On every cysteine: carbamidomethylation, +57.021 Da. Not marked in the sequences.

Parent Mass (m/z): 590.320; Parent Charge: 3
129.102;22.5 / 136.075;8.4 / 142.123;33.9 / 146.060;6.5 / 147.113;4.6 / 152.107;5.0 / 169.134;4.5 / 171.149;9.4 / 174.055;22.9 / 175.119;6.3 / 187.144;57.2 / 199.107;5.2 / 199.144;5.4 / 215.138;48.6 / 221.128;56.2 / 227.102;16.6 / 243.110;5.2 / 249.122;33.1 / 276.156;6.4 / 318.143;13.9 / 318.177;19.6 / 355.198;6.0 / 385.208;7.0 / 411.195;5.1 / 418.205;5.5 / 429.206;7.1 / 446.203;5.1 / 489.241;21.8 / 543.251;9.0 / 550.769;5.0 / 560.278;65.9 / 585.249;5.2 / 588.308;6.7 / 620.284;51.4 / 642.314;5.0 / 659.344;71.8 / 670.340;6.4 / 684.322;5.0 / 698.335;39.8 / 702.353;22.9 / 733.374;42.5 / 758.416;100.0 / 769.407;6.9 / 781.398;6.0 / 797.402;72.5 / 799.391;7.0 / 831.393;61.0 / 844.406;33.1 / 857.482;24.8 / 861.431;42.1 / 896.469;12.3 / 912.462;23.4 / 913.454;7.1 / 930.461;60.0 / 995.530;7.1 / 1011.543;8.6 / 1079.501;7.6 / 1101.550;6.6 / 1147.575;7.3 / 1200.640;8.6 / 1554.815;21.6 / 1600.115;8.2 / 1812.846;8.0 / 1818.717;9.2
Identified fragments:
147.113  y1
318.177  y3
560.278  y5
659.344  y6
758.416  y7
857.482  y8
1554.815  y14
215.138  b2
799.391  b7
912.462  b8
1011.543  b9
129.102  y1-18
429.206  y4-17
543.251  y5-17
642.314  y6-17
769.407  y14-17^2
187.144  a2
355.198  internal PEK
585.249  internal PEKDD
698.335  internal PEKDDL
Rank 1: ITPEKDDLVVVNQNGK
Posterior probability: 0.99
PTMs: none; Elemental formula: C76H129N21O27; Calculated mass: 1767.9367 Da; Matched intensity: 42%; Cleavages seen: 8 of 15; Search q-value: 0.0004; Order not fixed by the main ion series: I1-T2, P3-D7, N12-Q13, N14-G15

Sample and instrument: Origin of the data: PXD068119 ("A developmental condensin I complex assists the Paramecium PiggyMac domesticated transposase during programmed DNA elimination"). Source species: Paramecium tetraurelia. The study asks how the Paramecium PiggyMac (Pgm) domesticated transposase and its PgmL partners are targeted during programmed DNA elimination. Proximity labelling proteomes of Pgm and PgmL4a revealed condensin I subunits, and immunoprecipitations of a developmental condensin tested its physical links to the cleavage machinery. The sample was digested using trypsin. MS instrument: timsTOF Pro 2.